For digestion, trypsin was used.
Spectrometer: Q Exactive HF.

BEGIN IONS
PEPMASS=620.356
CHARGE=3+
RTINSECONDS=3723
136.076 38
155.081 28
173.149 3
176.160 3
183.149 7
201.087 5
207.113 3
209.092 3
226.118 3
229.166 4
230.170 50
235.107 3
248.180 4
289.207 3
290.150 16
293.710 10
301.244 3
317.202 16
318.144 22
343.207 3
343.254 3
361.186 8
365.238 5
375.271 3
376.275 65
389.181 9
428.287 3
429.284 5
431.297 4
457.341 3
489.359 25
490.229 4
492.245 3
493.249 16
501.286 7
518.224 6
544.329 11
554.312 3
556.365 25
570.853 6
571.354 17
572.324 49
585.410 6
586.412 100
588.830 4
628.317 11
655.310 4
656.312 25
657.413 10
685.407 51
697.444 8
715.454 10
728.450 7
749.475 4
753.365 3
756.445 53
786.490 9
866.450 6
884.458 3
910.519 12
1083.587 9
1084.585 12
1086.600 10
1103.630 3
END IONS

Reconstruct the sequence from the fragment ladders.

Charge 3+ and m/z 620.356 put the neutral mass of the precursor at 1858.046 Da.

y ions read from the C-terminal end; the starting point is water plus a proton (19.018):
y1 376.275: +357.257 = K(+229.16)
y2 489.359: +113.084 = L/I
y3 586.412: +97.053 = P
y4 715.454: +129.042 = E
y5 786.490: +71.036 = A
y(n) 1103.630: +317.140 = a gap, left open
Last y ion to whole peptide (MH+): 755.42 = a gap, left open

b ladder (N-terminus first), start = proton (1.007):
b1 317.202: +316.195 = S with the terminal +229.16
b3 501.286: +184.084 = a gap consistent with P + S
b4 572.324: +71.038 = A
b5 685.407: +113.083 = L/I
b6 756.445: +71.038 = A
b8 910.519: +154.074 = a gap consistent with G + P

The complement of y 786.490 lies 163.05 from b 910.519: Y

Reading, N- to C-terminus: (tmt)-S[gap 184.084]ALA[gap 154.074]YAEPLK(tmt) (unresolved stretches are given as masses). Any L could be I.

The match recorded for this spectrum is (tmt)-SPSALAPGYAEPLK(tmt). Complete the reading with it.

184.084 = PS (calculated 184.085)
154.074 = PG (calculated 154.074)
Calculated mass 1858.061 Da; observed 1858.046 Da.

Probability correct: 99%
Interpreted peaks:
y(3): 586.412
y(1): 376.275
b(6): 756.445
b(5): 685.407
whole tag: 230.170
b(4): 572.324
Y immonium: 136.076
internal-PG: 155.081
y(2): 489.359
internal-PGY: 318.144
b(1): 317.202
b(8): 910.519
a(4): 544.329
y(4): 715.454
a(5): 657.413
y(3)^2: 293.710
y(8)-NH3: 1086.600
internal-APGY: 389.181
y(5): 786.490
y(4)-H2O: 697.444
a(6): 728.450
b(3): 501.286
internal-PGYAE: 518.224
internal-AE: 201.087
internal-APG: 226.118
internal-YA: 235.107
a(1): 289.207
y(8): 1103.630
internal-YA-CO: 207.113
b(4)-H2O: 554.312